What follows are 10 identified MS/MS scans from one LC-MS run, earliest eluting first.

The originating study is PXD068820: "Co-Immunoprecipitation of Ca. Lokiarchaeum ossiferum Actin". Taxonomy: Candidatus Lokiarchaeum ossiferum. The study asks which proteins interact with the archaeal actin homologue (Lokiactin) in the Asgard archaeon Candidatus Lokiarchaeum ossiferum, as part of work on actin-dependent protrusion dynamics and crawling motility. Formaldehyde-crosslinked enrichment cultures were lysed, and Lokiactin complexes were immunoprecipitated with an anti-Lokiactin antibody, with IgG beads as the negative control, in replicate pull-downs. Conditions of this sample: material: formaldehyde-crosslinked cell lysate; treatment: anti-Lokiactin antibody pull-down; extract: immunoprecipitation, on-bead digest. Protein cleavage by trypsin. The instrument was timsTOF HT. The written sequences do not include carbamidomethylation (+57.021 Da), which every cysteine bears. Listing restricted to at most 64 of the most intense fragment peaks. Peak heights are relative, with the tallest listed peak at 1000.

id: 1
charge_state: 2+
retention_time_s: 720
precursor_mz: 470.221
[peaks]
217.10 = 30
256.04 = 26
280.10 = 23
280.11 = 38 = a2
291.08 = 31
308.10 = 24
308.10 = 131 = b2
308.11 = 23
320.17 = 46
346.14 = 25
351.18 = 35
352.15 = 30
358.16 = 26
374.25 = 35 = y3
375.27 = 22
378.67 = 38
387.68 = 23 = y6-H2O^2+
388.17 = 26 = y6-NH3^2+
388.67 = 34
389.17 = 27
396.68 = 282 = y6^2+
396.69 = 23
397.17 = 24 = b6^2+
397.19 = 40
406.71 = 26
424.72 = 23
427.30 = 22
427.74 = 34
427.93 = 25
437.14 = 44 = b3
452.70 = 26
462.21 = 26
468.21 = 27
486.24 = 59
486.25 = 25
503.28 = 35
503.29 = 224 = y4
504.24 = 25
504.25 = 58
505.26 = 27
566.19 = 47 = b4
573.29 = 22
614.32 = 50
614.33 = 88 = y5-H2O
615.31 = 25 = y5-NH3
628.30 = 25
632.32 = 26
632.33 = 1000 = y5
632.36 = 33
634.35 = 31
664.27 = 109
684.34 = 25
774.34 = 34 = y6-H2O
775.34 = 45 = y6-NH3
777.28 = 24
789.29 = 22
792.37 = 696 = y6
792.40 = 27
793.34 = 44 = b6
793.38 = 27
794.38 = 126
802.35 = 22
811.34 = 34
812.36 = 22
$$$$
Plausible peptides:
1. FCEEARK - very high
Molecular formula: C39H62N12O13S | Order not fixed by the main ion series: A5-R6

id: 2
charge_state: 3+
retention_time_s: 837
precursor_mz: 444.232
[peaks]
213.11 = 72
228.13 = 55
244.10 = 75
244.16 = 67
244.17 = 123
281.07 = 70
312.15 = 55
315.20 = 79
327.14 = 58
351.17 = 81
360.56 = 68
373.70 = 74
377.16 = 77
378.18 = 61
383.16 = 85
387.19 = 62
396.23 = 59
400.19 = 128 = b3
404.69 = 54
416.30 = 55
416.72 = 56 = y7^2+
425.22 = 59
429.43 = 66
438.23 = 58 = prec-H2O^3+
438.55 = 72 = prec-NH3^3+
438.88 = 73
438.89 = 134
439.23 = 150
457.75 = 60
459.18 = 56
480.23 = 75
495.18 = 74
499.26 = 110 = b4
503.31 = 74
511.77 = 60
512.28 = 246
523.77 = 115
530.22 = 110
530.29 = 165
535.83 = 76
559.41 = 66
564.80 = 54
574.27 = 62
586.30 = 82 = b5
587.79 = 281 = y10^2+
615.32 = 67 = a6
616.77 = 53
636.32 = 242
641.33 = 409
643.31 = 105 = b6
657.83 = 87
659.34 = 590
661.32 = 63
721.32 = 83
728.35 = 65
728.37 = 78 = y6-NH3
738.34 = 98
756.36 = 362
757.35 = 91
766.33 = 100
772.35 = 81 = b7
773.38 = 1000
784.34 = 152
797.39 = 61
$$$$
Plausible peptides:
1. RENVSGEVERR - high
Molecular formula: C52H91N21O20 | Order not fixed by the main ion series: E2-N3, V8-R11

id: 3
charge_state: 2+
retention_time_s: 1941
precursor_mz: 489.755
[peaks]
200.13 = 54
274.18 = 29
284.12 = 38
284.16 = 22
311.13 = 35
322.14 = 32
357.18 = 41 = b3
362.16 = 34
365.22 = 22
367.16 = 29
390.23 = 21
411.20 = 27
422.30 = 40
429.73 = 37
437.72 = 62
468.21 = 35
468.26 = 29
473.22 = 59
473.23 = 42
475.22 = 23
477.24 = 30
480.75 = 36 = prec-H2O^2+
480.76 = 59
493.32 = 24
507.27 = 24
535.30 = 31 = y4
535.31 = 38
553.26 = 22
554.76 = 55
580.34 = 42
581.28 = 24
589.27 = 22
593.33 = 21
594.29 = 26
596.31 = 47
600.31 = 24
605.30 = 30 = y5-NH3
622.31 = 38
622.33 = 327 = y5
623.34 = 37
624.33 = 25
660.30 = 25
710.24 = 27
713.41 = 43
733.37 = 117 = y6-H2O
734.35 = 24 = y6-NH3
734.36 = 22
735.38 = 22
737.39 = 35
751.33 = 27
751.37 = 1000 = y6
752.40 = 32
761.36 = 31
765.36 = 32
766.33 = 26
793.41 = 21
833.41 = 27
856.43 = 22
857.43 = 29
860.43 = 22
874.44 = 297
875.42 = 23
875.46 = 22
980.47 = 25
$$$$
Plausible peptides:
1. NIESNVFR - high
Molecular formula: C42H67N13O14 | Order not fixed by the main ion series: N1-I2, N5-R8

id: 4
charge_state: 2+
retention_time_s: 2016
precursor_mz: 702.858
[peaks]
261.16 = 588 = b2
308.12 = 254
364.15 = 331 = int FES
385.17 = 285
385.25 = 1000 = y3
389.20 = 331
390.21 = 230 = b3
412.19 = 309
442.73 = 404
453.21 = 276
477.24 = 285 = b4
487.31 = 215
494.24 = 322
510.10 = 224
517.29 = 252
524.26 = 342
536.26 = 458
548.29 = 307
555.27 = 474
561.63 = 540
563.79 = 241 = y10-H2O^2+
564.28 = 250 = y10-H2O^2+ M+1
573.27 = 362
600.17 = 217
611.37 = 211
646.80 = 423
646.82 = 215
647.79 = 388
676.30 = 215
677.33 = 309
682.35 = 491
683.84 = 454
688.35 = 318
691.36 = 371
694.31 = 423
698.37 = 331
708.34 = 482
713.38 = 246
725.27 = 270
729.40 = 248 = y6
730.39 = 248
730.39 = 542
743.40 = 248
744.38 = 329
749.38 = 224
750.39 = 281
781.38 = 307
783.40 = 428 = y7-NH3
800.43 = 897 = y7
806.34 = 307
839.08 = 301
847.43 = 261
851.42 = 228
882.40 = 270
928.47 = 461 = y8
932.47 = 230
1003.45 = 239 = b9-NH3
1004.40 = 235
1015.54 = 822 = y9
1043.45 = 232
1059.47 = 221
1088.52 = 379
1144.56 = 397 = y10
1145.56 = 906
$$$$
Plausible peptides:
1. IFESQANETPLR - very high
Molecular formula: C61H97N17O21 | Order not fixed by the main ion series: I1-F2, N7-T9, P10-R12

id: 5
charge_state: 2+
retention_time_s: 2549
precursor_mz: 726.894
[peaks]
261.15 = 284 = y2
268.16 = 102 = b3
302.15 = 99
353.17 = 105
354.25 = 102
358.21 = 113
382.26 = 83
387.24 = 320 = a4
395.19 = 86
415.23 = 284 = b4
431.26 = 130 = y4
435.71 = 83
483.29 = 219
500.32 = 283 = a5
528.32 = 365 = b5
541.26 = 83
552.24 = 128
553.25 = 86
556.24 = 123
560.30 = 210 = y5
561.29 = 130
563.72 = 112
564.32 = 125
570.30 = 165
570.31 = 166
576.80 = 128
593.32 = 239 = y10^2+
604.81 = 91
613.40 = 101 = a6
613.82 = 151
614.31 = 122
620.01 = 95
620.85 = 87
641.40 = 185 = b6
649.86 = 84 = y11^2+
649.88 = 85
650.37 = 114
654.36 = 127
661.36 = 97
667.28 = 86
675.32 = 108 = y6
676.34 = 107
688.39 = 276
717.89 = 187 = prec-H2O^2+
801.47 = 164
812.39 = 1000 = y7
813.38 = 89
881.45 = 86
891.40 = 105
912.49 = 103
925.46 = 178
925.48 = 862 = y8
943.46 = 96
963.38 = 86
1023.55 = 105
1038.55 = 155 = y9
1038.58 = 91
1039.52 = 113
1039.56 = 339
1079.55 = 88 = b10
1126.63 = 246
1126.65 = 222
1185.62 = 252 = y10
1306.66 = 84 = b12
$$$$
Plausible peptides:
1. GPIFILHDEGINK - very high
Molecular formula: C67H105N17O19 | Order not fixed by the main ion series: G1-P2

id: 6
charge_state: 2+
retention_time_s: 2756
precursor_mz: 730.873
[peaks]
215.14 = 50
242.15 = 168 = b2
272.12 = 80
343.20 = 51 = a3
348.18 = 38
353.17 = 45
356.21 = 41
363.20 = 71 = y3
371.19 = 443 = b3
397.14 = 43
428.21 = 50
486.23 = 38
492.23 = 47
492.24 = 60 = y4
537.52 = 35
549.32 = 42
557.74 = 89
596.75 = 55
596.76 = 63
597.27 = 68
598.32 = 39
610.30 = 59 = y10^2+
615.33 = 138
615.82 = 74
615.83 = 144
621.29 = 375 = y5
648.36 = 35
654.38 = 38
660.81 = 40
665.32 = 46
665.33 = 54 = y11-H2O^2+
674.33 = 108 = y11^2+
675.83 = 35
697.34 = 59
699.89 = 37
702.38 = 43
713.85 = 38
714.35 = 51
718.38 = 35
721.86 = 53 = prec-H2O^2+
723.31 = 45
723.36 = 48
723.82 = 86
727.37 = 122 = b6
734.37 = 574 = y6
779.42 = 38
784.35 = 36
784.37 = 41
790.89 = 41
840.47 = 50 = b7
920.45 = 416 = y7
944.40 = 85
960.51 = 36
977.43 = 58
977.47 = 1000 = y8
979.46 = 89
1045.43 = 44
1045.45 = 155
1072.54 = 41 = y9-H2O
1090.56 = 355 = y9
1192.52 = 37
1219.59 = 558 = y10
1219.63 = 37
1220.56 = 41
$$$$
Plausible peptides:
1. LQEIGWIEESTR - very high
Molecular formula: C64H101N17O22 | Order not fixed by the main ion series: S10-R12

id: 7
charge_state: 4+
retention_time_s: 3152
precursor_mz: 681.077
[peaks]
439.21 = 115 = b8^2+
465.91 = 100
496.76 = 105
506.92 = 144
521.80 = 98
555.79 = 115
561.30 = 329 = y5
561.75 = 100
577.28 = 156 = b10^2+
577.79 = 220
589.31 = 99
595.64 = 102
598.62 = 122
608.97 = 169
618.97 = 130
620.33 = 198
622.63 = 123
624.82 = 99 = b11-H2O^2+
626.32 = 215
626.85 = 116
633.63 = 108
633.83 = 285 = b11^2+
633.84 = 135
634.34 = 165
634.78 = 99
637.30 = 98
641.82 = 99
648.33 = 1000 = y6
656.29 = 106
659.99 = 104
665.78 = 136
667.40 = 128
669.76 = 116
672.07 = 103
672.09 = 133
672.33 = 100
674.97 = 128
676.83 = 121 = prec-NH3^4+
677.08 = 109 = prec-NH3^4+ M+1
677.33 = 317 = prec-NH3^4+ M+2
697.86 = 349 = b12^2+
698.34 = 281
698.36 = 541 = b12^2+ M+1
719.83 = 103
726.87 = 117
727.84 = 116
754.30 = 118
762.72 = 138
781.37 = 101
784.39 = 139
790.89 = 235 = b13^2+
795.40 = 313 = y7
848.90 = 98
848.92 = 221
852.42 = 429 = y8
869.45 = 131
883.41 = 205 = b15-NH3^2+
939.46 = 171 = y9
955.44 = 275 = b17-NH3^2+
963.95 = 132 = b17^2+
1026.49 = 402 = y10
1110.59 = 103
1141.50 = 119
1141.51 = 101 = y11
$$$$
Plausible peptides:
1. NGKPDHDIYLLQWDSSGFSDSIAR - high
Molecular formula: C120H177N33O40 | Order not fixed by the main ion series: N1-I8, Y9-L10, D20-R24

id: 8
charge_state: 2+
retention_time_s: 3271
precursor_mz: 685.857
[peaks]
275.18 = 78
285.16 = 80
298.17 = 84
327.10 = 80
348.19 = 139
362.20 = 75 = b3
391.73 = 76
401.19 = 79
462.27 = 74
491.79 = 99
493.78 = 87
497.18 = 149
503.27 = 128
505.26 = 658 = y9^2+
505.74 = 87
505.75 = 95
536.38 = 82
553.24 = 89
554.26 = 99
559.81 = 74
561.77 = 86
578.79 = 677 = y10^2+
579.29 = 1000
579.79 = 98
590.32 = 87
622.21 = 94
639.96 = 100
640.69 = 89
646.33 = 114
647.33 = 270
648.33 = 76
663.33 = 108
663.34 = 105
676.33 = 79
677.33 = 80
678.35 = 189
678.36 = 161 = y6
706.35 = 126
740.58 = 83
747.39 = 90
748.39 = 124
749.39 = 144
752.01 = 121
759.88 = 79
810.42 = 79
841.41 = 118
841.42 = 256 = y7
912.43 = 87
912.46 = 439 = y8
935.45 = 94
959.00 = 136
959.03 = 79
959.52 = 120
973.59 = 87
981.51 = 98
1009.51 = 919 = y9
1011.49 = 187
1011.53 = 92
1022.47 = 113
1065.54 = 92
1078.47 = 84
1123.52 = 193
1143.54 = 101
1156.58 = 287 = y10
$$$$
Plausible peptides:
1. TIFPAYGLGEFR - high
Molecular formula: C66H95N15O17 | Order not fixed by the main ion series: T1-I2, G7-R12

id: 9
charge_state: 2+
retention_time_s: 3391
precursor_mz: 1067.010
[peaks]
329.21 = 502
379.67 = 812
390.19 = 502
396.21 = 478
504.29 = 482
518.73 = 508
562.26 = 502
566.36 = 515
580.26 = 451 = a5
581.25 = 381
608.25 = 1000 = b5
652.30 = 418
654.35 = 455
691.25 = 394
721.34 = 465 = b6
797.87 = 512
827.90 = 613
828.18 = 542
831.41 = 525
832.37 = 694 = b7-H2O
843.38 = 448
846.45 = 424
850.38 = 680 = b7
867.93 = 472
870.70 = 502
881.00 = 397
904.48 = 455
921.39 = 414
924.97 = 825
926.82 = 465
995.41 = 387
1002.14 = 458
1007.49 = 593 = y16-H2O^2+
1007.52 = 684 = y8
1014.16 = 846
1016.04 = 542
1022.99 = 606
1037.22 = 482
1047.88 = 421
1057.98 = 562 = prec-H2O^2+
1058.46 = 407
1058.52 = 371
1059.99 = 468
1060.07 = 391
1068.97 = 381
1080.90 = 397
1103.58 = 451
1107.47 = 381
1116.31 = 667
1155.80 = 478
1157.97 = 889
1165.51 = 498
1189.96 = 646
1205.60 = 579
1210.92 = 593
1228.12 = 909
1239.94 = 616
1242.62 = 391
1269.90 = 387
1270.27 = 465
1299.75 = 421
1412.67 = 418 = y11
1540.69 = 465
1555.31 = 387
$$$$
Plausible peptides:
1. TYEDVIEFEYNNLEQVK - high
Molecular formula: C96H141N21O34 | Order not fixed by the main ion series: T1-V5, F8-E9, Y10-K17

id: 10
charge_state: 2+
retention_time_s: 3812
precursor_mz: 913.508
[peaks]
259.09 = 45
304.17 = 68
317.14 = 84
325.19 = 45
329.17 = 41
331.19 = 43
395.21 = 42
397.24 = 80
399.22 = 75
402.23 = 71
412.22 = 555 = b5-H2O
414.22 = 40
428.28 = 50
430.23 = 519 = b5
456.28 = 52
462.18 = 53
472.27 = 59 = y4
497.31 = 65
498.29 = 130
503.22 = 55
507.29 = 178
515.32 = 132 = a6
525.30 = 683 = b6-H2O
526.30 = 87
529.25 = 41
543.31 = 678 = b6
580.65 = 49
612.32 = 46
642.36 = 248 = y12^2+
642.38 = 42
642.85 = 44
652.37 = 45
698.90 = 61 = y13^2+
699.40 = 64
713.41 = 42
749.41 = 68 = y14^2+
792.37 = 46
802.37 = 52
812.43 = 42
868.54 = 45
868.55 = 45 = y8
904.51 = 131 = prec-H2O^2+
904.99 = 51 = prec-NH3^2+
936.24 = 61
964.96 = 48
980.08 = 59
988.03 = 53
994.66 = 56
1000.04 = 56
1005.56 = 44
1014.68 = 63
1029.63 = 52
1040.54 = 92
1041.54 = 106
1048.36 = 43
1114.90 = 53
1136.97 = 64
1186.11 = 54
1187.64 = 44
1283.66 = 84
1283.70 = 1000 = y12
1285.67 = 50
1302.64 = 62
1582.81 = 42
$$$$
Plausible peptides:
1. SAGITIPCSALAVLDIPK - high
Molecular formula: C81H140N20O25S | Order not fixed by the main ion series: S1-I4, P7-A10, L11-L14, D15-K18